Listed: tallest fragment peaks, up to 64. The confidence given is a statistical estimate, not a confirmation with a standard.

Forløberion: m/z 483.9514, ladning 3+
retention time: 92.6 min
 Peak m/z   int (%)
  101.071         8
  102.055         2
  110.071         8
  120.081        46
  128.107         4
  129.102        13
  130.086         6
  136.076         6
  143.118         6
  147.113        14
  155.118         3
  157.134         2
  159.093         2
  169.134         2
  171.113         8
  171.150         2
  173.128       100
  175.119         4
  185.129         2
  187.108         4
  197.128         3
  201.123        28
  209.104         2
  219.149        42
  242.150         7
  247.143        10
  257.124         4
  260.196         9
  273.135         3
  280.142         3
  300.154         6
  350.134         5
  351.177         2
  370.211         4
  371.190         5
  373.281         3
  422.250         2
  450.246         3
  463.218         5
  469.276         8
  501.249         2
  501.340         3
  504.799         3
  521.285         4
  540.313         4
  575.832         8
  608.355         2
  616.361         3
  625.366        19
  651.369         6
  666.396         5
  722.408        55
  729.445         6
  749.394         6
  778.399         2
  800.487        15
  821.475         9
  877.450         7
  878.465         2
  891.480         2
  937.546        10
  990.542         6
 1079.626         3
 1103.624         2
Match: TVVAAAHALDQLLK
Match confidence: near certain, 99%
Chemical formula: C65H112N18O19
Precursor error: -1.9 ppm
Intensity explained: 53%
Bonds covered: 12 of 13
Fragment annotation: imm. Q 101.071, imm. H 110.071, y1-H2O 129.102, y1-NH3 130.086, int. VA-CO 143.118, y1 147.113, int. AL-CO 157.134, int. VA 171.113, a2 173.128, int. AL 185.129, b2 201.123, int. AH 209.104, int. QL 242.150, y2 260.196, int. AAH 280.142, int. ALD 300.154, int. AAAH 351.177, y3 373.281, y8^2 469.276, y4 501.340, y9^2 504.799, y10^2 540.313, y11^2 575.832, y5 616.361, y12^2 625.366, y6 729.445, y7 800.487, y8 937.546, y10 1079.626

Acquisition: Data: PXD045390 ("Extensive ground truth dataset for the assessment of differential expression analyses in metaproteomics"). Proteolysis: trypsin. The peptide ions were fragmented by HCD; the mass spectrometer was Orbitrap Exploris 480.